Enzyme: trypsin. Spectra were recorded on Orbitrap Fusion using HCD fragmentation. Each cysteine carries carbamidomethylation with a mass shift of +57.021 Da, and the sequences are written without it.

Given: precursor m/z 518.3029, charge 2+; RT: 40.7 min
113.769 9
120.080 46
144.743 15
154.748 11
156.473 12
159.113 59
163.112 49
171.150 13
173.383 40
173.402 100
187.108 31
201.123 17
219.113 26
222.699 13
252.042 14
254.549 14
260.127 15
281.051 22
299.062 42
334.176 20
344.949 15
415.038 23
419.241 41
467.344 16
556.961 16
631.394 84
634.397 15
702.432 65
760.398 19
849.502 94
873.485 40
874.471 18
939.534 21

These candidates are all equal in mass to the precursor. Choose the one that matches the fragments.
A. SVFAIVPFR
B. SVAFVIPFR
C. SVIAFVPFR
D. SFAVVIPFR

Selected: A, SVFAIVPFR. The number of matched b and y ions is 6 for A, 4 for B, 3 for C and 2 for D.

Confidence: 98%
Peak assignments: immonium F = 120.080, a2+ = 159.113, b2+ = 187.108, int. FA = 219.113, b3+ = 334.176, y3+ = 419.241, y5+ = 631.394, y6+ = 702.432, y7+ = 849.502